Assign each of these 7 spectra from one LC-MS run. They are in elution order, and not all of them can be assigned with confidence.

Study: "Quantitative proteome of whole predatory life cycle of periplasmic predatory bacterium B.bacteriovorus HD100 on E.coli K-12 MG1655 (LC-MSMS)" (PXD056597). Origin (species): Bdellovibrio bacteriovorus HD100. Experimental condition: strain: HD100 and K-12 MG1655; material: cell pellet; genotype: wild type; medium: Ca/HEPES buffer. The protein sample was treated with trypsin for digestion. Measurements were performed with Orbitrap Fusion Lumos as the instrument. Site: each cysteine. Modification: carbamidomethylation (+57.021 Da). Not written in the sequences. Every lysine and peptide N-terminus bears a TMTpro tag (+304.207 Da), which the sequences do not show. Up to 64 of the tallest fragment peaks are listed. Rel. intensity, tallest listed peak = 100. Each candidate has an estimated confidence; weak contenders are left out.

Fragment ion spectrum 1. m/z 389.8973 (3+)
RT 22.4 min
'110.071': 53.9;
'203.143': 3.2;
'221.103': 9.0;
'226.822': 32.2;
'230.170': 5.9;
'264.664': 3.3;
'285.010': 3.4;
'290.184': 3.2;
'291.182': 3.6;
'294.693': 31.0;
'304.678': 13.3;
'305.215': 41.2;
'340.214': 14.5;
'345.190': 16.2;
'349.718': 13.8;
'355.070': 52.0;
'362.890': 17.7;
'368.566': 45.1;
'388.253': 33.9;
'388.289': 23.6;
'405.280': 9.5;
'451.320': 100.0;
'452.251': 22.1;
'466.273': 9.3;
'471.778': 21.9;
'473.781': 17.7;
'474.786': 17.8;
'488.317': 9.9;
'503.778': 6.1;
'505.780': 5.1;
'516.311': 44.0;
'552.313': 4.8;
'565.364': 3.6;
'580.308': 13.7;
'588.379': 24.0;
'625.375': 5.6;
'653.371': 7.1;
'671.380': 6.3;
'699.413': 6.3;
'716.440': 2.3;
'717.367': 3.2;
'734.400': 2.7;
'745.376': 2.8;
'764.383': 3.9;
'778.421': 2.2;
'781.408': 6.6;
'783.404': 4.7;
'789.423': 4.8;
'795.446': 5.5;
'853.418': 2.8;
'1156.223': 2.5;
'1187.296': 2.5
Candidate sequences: not identified

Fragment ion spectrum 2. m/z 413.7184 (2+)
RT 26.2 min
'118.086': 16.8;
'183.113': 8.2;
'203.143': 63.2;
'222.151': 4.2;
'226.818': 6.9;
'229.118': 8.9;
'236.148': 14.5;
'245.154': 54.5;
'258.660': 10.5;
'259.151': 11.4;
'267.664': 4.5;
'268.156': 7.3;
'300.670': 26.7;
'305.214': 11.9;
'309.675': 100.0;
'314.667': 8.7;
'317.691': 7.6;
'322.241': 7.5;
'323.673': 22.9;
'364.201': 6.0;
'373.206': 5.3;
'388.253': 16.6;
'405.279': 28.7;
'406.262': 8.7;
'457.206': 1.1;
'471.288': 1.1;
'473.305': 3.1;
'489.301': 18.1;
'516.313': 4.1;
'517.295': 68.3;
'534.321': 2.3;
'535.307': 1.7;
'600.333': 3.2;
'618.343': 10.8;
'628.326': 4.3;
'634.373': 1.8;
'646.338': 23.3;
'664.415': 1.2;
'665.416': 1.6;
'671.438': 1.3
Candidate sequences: no peptide assigned

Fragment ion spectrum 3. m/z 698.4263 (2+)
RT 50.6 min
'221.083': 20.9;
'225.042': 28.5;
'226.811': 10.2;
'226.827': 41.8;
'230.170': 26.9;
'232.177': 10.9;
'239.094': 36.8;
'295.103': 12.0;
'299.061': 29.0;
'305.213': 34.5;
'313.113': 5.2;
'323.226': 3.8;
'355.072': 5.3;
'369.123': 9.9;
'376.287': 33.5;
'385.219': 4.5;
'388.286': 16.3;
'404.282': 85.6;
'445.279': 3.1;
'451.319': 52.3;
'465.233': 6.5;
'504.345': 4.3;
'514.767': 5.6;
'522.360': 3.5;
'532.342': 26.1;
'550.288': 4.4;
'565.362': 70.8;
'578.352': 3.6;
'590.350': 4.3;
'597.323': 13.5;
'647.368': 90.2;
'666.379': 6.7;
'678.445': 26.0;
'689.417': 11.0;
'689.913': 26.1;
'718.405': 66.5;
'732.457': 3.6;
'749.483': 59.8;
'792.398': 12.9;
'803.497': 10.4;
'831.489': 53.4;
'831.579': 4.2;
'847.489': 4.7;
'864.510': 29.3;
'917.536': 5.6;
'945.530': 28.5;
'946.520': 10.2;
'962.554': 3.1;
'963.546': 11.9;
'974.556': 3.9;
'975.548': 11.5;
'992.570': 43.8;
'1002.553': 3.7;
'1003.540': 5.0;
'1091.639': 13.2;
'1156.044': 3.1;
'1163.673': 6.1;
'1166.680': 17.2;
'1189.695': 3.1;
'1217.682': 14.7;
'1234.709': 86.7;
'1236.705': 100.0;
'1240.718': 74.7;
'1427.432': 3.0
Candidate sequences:
#1 VQDAINK	0.99
Precursor error: +0.1 ppm
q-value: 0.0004
Source protein: protein-secreting ATPase (Bd1596, Q6MMN0)
What each peak is: y1 at 451.319 | y2 at 565.362 | y3 at 678.445 | y4 at 749.483 | y5 at 864.510 | y6 at 992.570 | b1 at 404.282 | b2 at 532.342 | b3 at 647.368 | b4 at 718.405 | b5 at 831.489 | b6 at 945.530 | y4-17 at 732.457 | y5-17 at 847.489 | y6-18 at 974.556 | y6-17 at 975.548 | a1 at 376.287 | a2 at 504.345 | a5 at 803.497 | a6 at 917.536 | prec-18^2+ at 689.417 | prec-17^2+ at 689.913 | cleaved tag at 305.213

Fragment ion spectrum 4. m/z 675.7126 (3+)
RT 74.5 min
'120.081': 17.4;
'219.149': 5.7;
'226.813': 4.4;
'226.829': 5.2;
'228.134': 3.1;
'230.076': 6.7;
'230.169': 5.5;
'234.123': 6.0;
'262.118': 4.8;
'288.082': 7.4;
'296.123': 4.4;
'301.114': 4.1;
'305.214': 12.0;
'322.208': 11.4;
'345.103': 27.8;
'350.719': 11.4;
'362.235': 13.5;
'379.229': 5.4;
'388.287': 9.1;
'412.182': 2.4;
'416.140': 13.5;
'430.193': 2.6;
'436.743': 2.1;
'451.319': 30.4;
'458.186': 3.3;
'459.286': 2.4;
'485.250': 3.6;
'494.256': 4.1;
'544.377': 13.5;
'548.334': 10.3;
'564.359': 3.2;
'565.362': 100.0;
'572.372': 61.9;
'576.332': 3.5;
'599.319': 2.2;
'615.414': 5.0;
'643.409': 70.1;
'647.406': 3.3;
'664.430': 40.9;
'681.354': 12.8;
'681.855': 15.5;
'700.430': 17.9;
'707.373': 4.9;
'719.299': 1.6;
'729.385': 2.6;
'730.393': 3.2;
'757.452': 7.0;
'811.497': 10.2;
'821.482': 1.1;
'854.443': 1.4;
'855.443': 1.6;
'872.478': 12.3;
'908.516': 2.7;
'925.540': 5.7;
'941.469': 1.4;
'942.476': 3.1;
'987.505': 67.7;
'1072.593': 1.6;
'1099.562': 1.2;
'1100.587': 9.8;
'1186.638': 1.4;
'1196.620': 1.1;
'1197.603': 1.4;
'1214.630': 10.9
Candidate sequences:
#1 GPLAGGDDLNFVNK	0.99
Precursor error: -1.4 ppm
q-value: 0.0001
Source protein: Agmatinase (speB, Q6MHV0)
What each peak is: y1 at 451.319 | y2 at 565.362 | y3 at 664.430 | y4 at 811.497 | y5 at 925.540 | b1 at 362.235 | b2 at 459.286 | b3 at 572.372 | b4 at 643.409 | b5 at 700.430 | b6 at 757.452 | b7 at 872.478 | b8 at 987.505 | b9 at 1100.587 | b10 at 1214.630 | y2-17 at 548.334 | y3-17 at 647.406 | y5-17 at 908.516 | b10-18 at 1196.620 | b10-17 at 1197.603 | a3 at 544.377 | a4 at 615.414 | a9 at 1072.593 | a10 at 1186.638 | internal-LN at 228.134 | internal-GGD at 230.076 | internal-NF-28 at 234.123 | internal-NF at 262.118 | internal-GDD at 288.082 | internal-AGGD at 301.114 | internal-GGDD at 345.103 | internal-DDLN at 458.186 | Imm-F at 120.081 | cleaved tag at 305.214

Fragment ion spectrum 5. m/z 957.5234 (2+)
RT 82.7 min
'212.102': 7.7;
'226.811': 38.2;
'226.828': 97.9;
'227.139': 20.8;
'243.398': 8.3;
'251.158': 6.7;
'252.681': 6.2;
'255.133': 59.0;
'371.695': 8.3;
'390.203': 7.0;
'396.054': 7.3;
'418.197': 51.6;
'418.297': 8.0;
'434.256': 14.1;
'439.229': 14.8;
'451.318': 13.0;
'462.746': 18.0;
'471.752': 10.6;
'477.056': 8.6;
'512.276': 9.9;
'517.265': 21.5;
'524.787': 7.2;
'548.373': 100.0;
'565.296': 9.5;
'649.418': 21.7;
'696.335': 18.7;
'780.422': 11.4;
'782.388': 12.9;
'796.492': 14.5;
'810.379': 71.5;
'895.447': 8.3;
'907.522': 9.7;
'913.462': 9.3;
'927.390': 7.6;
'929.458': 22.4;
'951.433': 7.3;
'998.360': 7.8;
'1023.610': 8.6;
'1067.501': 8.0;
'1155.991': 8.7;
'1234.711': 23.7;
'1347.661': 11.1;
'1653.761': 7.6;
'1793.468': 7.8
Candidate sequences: no confident match

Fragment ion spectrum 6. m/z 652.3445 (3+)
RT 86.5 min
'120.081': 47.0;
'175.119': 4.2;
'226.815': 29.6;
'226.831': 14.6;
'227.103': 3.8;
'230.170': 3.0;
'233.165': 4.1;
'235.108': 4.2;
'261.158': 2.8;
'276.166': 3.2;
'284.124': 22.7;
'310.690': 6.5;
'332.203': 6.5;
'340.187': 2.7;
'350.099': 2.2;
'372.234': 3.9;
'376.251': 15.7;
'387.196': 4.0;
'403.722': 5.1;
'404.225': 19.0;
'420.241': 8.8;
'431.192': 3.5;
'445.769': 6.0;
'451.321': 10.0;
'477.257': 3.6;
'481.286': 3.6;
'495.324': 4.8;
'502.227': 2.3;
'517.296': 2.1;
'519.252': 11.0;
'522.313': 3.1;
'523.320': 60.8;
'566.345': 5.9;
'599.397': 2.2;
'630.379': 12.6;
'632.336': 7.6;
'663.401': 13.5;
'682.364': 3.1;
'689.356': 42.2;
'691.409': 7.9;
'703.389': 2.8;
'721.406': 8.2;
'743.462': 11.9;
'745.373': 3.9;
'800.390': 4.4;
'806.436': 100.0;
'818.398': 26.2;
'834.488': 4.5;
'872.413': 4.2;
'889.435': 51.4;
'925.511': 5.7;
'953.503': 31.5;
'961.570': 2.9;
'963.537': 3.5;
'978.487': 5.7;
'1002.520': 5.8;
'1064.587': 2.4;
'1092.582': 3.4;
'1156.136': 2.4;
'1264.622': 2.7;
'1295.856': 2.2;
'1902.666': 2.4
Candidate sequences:
#1 AFPADFIAEGLDQTR	0.99
Precursor error: -0.2 ppm
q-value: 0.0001
Source protein: Isoleucine--tRNA ligase (ileS, Q6MKX0)
What each peak is: y1 at 175.119 | y2 at 276.166 | y3 at 404.225 | y4 at 519.252 | y5 at 632.336 | y6 at 689.356 | y7 at 818.398 | y8 at 889.435 | y9 at 1002.520 | y11 at 1264.622 | b1 at 376.251 | b2 at 523.320 | b4 at 691.409 | b5 at 806.436 | b6 at 953.503 | y3-17 at 387.196 | y4-17 at 502.227 | y7-18 at 800.390 | y8-17 at 872.413 | a2 at 495.324 | a6 at 925.511 | internal-FI-28 at 233.165 | internal-FI at 261.158 | internal-PAD at 284.124 | internal-FPAD at 431.192 | Imm-F at 120.081
Likely interfering peptide: DPIIFAMANPEPEITPDK (4+, m/z 652.36): y1 at 451.321 | b2 at 517.296 | y2 at 566.345 | b3 at 630.379 | y3 at 663.401 | b4 at 743.462 | b6 at 961.570

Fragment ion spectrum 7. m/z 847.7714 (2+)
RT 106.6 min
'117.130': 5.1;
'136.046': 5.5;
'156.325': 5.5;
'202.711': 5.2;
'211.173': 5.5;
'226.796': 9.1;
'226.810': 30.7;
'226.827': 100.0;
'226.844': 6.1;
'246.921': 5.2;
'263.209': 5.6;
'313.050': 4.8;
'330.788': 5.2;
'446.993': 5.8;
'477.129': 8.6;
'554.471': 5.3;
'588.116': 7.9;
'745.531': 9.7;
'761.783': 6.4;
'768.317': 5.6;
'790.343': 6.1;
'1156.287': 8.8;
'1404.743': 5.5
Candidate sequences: not identified